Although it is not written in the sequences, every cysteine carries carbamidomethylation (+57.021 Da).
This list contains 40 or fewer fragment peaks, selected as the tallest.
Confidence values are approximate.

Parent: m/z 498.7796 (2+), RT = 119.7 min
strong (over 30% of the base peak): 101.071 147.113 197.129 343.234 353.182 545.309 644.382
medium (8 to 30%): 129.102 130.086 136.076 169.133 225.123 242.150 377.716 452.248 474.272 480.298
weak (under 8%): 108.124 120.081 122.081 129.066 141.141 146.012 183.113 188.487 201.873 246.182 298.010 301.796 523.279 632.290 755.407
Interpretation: [-17.0265]-QLQVAMPVK, 99%
Chemical formula: C45H77N11O12S; Matched intensity: 83%; Backbone bonds with an ion: 7 of 8; Protein match: Interleukin-1 receptor accessory protein (IL1RAP, Q9NPH3); Residues: 541-549; Protein's organism: Homo sapiens; Observed mass: 995.545 Da; Order not fixed by the main ion series: Q1-L2
Identified fragments: {"101.07": "imm. Q", "129.10": "y1-H2O", "130.09": "y1-NH3", "147.11": "y1", "197.13": "a2", "225.12": "b2", "242.15": "LQ internal", "246.18": "y2", "343.23": "y3", "353.18": "b3", "452.25": "b4", "474.27": "y4", "523.28": "b5", "545.31": "y5", "644.38": "y6", "755.41": "y7-NH3"}

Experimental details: The sample was sourced from Homo sapiens. Sample details: method: Q Exactive, LC-MS/MS. Digested with trypsin. Fragmentation was carried out by HCD.